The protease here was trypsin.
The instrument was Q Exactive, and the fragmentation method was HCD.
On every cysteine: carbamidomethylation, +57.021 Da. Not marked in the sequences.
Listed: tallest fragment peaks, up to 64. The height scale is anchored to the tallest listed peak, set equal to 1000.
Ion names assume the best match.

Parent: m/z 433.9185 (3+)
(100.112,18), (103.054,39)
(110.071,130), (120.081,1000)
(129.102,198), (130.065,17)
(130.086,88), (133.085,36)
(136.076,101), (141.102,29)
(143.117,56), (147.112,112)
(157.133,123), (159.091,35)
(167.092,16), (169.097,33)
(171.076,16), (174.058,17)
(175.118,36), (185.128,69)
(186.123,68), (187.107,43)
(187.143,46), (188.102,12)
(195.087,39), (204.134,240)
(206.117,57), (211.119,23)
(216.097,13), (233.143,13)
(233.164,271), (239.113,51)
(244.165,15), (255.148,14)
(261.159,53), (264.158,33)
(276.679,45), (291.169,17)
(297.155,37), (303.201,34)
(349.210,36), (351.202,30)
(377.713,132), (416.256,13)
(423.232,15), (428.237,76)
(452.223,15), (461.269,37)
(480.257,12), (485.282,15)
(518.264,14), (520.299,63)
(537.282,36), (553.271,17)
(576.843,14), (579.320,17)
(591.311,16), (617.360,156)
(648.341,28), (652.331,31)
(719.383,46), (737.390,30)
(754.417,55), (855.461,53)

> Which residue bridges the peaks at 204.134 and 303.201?
With a residue mass of 99.068, valine (V) matches the gap of 99.067.

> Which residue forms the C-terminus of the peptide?
K, lysine.

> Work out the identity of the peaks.
147.112 → y1
204.134 → y2
303.201 → y3
461.269 → y5
617.360 → y7
754.417 → y8
377.713 → y8++
855.461 → y9
428.237 → y9++
520.299 → y11++
576.843 → y12++
261.159 → b2
129.102 → y1-H2O
130.086 → y1-NH3
186.123 → y2-H2O
187.107 → y2-NH3
737.390 → y8-NH3
233.164 → a2
157.133 → internal LA-CO
167.092 → internal HG-CO
185.128 → internal LA
195.087 → internal HG
211.119 → internal TH-CO
239.113 → internal TH
423.232 → internal AITH
110.071 → imm(H)
120.081 → imm(F)

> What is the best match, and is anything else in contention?
1) FLAITHGVSAVGK (99%)

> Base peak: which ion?
What appears at m/z 120.081 is imm(F), namely the immonium ion of phenylalanine.

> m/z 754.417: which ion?
That peak, m/z 754.417, is y8: the last 8 residues (HGVSAVGK), charge 1+.

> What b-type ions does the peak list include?
b2.